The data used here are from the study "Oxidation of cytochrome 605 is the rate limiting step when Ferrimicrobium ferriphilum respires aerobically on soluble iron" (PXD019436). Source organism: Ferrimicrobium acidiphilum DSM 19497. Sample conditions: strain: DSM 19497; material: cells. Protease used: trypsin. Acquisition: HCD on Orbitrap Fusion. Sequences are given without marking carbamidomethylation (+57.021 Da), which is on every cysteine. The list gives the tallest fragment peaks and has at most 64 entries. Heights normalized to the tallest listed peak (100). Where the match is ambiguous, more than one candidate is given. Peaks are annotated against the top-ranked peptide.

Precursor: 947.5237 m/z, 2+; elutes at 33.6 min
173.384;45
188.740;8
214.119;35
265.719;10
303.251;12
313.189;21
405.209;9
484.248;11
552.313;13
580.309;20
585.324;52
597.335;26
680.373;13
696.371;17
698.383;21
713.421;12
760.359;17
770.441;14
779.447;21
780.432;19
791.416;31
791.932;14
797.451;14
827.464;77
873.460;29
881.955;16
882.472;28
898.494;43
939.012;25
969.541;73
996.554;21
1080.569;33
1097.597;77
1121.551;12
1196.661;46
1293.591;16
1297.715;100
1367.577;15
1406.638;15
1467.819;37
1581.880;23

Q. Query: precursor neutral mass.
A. The calculation (m/z − 1.00728) × 2 returns 1893.033 Da.

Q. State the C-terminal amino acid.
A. L/I, that is, leucine or isoleucine.

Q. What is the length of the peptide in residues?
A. It contains 19 residues.

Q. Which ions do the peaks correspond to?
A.
585.324 y5
713.421 y6
770.441 y7
827.464 y8
898.494 y9
969.541 y10
1097.597 y11
1196.661 y12
1297.715 y13
1467.819 y15
214.119 b2
313.189 b3
484.248 b5
597.335 b6
698.383 b7
797.451 b8
996.554 b10
1080.569 y11-NH3
580.309 b6-NH3
680.373 b7-H2O
779.447 b8-H2O
780.432 b8-NH3
873.460 b18-NH3^2
939.012 prec-NH3^2

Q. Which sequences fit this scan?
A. VNVNGLTVQAAGGKPENIL, probability 0.99

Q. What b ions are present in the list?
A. b2, b3, b5, b6, b7, b8 and b10.

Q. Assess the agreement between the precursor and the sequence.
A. theoretical_mz=947.5233; error=+0.5 ppm.

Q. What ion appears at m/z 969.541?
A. The ion y10 gives the peak at m/z 969.541; it corresponds to the last 10 residues (AAGGKPENIL), charge 1+.

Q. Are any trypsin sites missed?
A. No, none.